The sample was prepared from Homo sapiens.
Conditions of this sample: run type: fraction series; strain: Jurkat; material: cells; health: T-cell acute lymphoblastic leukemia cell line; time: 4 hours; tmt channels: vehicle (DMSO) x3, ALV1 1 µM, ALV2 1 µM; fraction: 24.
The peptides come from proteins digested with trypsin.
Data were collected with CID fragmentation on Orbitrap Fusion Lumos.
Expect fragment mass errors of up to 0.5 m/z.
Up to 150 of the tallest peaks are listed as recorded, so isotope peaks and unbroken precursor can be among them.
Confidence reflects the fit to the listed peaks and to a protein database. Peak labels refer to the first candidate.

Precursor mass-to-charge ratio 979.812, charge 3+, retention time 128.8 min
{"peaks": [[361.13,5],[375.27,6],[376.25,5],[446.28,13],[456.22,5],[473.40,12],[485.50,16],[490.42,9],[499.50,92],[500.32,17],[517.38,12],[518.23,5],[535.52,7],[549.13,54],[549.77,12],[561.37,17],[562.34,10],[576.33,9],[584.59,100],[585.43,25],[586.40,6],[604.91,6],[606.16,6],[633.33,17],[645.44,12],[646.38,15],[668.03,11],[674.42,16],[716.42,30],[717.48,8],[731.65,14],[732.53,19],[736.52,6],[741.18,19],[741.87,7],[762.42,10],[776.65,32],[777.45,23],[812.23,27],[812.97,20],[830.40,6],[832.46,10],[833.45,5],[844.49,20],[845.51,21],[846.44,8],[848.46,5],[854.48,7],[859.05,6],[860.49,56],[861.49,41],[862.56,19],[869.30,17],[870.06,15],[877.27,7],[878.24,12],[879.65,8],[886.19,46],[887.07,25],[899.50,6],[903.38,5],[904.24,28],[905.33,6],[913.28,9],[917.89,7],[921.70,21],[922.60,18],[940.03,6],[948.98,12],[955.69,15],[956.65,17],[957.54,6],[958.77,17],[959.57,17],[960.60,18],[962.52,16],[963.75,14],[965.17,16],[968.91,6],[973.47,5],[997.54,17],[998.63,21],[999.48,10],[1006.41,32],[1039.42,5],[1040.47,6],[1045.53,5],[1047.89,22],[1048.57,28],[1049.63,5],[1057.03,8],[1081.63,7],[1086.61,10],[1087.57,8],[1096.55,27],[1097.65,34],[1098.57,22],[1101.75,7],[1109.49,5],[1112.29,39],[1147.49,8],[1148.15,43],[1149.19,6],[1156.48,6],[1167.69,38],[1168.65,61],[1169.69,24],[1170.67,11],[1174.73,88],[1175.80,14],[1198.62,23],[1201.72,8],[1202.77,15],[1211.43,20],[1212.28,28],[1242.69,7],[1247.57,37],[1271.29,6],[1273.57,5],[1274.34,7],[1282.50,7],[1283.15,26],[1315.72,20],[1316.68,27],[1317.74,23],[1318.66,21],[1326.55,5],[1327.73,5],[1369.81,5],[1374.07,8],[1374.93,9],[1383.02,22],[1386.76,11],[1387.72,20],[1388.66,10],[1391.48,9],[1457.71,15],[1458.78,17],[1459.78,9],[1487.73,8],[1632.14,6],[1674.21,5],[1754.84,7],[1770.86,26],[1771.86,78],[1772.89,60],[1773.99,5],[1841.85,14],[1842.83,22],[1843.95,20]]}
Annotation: 375.27: y3 | 446.28: y4 | 517.38: y5 | 645.44: y6 | 716.42: y7 | 844.49: y8 | 973.47: y9 | 1086.61: y10 | 1201.72: y11 | 1315.72: y12 | 1386.76: y13 | 1457.71: y14 | 1770.86: y17 | 886.19: y17(2+) | 1841.85: y18 | 921.70: y18(2+) | 361.13: b1 | 561.37: b3 | 674.42: b4 | 860.49: b6 | 997.54: b7 | 499.50: b7(2+) | 1096.55: b8 | 549.13: b8(2+) | 1167.69: b9 | 584.59: b9(2+) | 741.18: b12(2+) | 776.65: b13(2+) | 812.23: b14(2+) | 869.30: b15(2+) | 1047.89: b18(2+) | 1147.49: b20(2+) | 1211.43: b21(2+) | 518.23: y5 iso1 | 717.48: y7 iso1 | 1087.57: y10 iso1 | 1458.78: y14 iso1
Top hit: [TMT6plex]-MAEIGEHVAPSEAANS[Formyl]LEQAQAAAER 0.90
Modified residues: a TMT 6/10/11-plex tag on the N-terminus and formylation on S16
Formula: C119[13C]4H198N35[15N]O45S
Cleavages seen: 19 of 25
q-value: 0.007
Protein: Multifunctional protein CAD (CAD, P27708)
Taxon: Homo sapiens
Precursor neutral mass: 2936.414 Da